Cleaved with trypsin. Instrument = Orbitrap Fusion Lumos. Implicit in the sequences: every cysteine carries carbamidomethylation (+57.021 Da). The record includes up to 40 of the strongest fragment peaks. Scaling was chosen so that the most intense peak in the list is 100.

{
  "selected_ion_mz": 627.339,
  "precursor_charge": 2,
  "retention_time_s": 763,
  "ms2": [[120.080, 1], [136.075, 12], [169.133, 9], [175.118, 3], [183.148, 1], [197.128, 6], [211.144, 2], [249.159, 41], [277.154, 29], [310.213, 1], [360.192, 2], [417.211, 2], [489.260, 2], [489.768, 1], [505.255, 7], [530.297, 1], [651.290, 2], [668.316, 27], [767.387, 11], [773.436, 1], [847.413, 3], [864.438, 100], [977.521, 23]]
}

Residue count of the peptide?
Its length is 10 residues.

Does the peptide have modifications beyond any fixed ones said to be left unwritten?
No, nothing to report.

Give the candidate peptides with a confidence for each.
YILPVYGICR
Estimated confidence: 99%
Lower-ranked matches: n/a

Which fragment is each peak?
136.08 immonium Y | 169.13 internal PV-28 | 175.12 y_1 | 183.15 internal LP-28 | 197.13 internal PV | 211.14 internal LP | 249.16 a_2 | 277.15 b_2 | 310.21 internal LPV | 360.19 internal PVY | 417.21 internal PVYG | 489.26 y_8^2 | 505.26 y_4 | 530.30 internal PVYGI | 651.29 y_5-17 | 668.32 y_5 | 767.39 y_6 | 847.41 y_7-17 | 864.44 y_7 | 977.52 y_8

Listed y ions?
y1, y4, y5, y6, y7 and y8.

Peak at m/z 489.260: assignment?
m/z 489.260 is labelled y_8^2, which refers to the last 8 residues (LPVYGICR), charge 2+.